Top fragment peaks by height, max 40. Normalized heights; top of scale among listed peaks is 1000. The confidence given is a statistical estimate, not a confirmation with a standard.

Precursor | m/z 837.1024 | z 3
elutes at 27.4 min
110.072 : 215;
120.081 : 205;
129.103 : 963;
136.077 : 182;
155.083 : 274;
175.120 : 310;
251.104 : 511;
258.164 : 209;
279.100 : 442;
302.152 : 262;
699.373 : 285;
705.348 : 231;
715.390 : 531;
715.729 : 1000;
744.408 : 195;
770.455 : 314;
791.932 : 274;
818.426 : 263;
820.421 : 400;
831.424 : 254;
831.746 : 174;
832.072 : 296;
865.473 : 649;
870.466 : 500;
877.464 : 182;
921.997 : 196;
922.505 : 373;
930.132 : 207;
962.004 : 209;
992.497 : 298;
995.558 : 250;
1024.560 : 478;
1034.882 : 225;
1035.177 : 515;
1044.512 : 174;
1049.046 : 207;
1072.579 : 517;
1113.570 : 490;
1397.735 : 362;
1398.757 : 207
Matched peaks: 175.120 is y1 | 770.455 is y8 | 1397.735 is y14 | 699.373 is y14^2 | 791.932 is y16^2 | 865.473 is y17^2 | 921.997 is y18^2 | 995.558 is y19^2 | 1072.579 is y21^2 | 715.390 is y21^3 | 279.100 is b2 | 251.104 is a2 | 831.424 is p-NH3^3 | 302.152 is internal PGF | 120.081 is immonium F | 136.077 is immonium Y | 715.729 is y21^3 13C | 922.505 is y18^2 13C
First choice: DYSPGFLFGKPGSEKEGAGTLPVR
Certainty: strong
Explained intensity: 50%
Cleavages seen: 9 of 23
Observed mass: 2508.285 Da
Order taken from the database: D1-Y2, P4-G5, G9-K10, P11-E16, G17-V23

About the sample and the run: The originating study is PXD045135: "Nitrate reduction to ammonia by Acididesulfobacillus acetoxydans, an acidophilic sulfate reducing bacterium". The sample comes from Acididesulfobacillus acetoxydans. Sample details: strain: DSM 29876; material: cells; medium: anoxic basal medium with glycerol and yeast extract; time: mid-exponential phase; treatment: nitrate as electron acceptor (20 mM nitrate). The proteins had been digested by trypsin. Acquisition: HCD on Orbitrap Exploris 480.